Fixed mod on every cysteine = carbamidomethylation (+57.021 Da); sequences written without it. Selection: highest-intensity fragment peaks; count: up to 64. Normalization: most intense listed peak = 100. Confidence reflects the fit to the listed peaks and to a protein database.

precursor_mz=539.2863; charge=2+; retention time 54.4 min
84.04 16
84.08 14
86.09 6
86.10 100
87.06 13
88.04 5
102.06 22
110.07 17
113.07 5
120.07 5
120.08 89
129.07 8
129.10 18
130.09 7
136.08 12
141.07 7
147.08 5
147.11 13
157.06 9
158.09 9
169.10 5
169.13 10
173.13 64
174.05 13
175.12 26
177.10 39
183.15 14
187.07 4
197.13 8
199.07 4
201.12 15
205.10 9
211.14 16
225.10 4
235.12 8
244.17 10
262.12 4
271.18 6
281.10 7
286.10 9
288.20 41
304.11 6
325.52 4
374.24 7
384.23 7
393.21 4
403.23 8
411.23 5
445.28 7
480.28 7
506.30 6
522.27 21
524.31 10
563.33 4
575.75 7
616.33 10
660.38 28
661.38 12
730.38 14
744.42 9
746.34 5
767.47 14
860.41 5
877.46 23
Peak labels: 175.12: y1 +R, 288.20: y2 +I, 403.23: y3 +D, 616.33: y5 +NV, 730.38: y6 +N, 877.46: y7 +F, 201.12: b2 +SI, 158.09: y1-NH3, 271.18: y2-NH3, 173.13: a2, 262.12: internal-FN, 86.10: immonium L/I, 87.06: immonium N, 88.04: immonium D, 120.08: immonium F
ID: SIFNNVDIR (prob. 0.99)
Modified residues: none
Theoretical neutral mass: 1076.5615 Da
Share of listed intensity explained: 47%
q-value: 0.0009

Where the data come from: Digested with trypsin. The mass spectrometer used was Q Exactive, with HCD as the fragmentation method.